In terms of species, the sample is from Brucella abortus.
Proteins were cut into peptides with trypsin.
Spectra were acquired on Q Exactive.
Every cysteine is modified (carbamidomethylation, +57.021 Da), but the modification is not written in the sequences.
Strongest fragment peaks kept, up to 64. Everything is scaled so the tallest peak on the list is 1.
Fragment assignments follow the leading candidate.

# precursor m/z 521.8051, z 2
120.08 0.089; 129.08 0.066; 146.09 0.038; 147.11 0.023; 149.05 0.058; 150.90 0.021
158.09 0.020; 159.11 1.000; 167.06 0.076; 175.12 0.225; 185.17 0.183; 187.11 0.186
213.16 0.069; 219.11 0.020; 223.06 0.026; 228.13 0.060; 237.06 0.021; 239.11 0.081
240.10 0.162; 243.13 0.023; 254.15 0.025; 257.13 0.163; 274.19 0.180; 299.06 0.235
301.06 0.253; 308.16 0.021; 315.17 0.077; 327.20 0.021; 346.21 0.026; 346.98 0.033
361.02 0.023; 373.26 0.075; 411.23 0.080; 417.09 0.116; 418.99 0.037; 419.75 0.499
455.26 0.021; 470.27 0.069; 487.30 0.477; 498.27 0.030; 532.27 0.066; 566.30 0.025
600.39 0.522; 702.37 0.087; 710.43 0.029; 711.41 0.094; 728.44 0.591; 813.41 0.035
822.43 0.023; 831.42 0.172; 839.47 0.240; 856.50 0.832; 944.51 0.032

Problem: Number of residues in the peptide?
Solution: It has 9 residues.

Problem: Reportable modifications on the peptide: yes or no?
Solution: No modification to report.

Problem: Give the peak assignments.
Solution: y1 at 175.12; y2 at 274.19; y3 at 373.26; y4 at 487.30; y5 at 600.39; y6 at 728.44; y7 at 856.50; b2 at 187.11; b3 at 315.17; y1-NH3 at 158.09; y4-NH3 at 470.27; y6-NH3 at 711.41; y7-NH3 at 839.47; a2 at 159.11; VQ internal at 228.13; QINV internal at 455.26

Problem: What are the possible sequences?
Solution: SVQQINVVR (prob. 99%)